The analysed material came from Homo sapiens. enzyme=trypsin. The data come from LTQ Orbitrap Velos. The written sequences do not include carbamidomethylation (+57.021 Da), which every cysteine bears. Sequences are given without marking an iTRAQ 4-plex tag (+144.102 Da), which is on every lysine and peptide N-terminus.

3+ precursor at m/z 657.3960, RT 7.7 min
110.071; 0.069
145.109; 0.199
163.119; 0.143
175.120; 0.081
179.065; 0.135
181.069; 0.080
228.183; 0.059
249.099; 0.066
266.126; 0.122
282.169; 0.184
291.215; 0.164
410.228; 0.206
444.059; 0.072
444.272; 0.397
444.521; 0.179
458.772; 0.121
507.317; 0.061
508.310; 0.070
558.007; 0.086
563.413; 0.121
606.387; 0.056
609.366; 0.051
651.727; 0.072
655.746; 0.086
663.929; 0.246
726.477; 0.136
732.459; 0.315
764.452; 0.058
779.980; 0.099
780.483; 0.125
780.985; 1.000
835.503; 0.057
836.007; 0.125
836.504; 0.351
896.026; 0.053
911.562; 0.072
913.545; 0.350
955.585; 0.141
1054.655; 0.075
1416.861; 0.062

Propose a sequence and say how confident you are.
#1 HQPHKVTQYKK (prob. 99%)

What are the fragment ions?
{"H immonium": 110.071, "whole tag": 145.109, "b1": 282.169, "y1": 291.215, "b2": 410.228, "b5 2+": 458.772, "int. PHK": 507.317, "b6 2+": 508.310, "y2": 563.413, "int. PHKV": 606.387, "precursor-NH3 3+": 651.727, "y7 2+": 663.929, "y3": 726.477, "y8 2+": 732.459, "y9 2+": 780.985, "y10-H2O 2+": 836.007, "y10-NH3 2+": 836.504, "y5": 955.585, "y6": 1054.655}